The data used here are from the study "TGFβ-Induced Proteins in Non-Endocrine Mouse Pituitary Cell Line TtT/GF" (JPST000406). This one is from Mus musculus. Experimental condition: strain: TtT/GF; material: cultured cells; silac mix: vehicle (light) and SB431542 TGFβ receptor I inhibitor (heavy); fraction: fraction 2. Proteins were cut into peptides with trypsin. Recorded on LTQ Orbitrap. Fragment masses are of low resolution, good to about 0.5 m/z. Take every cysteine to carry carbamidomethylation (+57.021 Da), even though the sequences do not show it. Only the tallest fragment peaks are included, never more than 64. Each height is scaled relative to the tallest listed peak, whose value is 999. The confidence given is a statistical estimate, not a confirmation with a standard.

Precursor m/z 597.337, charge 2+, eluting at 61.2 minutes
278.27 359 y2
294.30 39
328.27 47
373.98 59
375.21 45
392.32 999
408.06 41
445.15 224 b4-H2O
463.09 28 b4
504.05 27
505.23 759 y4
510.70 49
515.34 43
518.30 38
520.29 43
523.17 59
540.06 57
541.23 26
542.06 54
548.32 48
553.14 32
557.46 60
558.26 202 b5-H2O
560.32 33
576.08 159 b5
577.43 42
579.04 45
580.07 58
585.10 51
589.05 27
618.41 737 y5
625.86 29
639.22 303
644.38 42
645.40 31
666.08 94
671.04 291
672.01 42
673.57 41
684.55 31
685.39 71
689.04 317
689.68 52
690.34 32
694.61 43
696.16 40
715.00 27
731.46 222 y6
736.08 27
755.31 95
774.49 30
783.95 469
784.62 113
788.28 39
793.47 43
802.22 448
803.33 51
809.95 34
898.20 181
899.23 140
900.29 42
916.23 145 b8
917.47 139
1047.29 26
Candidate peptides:
#1 DFSILLNLMK (confidence 0.98)
Modifications: none; Formula: C55H92N12O15S; Bonds covered: 4 of 9; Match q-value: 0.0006; From protein: Fanconi anemia group D2 protein homolog (Fancd2, Q80V62); Taxon: Mus musculus; Precursor neutral mass: 1192.659 Da; Stretches of unproven order: D1-I4, N7-L8, M9-K10